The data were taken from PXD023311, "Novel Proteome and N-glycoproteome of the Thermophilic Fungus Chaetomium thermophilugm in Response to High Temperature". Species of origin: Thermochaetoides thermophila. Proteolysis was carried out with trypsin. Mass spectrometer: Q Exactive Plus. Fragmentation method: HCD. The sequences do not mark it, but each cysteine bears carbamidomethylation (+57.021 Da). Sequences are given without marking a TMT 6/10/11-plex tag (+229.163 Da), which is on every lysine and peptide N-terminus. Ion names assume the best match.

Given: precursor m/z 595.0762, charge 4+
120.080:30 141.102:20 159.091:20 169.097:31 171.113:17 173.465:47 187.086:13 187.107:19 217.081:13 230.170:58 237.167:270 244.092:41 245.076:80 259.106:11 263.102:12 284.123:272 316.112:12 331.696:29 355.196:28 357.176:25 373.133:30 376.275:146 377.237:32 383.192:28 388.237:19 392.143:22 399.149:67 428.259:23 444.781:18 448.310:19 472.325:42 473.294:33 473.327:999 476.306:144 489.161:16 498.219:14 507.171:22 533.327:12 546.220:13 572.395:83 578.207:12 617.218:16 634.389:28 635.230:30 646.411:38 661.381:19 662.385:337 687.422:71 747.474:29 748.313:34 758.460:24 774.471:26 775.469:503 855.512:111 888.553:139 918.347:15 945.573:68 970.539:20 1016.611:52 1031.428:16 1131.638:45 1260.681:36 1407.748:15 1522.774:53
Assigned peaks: {"F immonium": 120.080, "int(PA-CO)": 141.102, "W immonium": 159.091, "int(PA)": 169.097, "int(LG)": 171.113, "int(DE-CO)": 217.081, "intact tag": 230.170, "y2^2": 237.167, "int(GAD)": 244.092, "int(DE)": 245.076, "int(FD)": 263.102, "int(DPA)": 284.123, "int(ADE)": 316.112, "int(LGAD)": 357.176, "int(GADE)": 373.133, "y1": 376.275, "b1": 377.237, "int(PADV)": 383.192, "int(DEF)": 392.143, "int(DPAD)": 399.149, "y6^2": 428.259, "a2": 448.310, "y2": 473.327, "b2": 476.306, "int(DEFD)": 507.171, "y3": 572.395, "a3": 634.389, "b3": 662.385, "y4": 687.422, "a4": 747.474, "y5": 758.460, "b4": 775.469, "y6": 855.512, "b5": 888.553, "b6": 945.573, "y7": 970.539, "b7": 1016.611, "b8": 1131.638, "b9": 1260.681, "b10": 1407.748, "b11": 1522.774}
Likeliest peptide: FVWLLGADEFDPADVPK [0.99]
Elemental formula: C108[13C]8H171N21[15N]2O30; Calculated monoisotopic mass: 2376.2771 Da; Error: -0.6 ppm; Matched intensity: 89%; Backbone bonds with an ion: 16 of 16; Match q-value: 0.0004; Protein's organism: Chaetomium thermophilum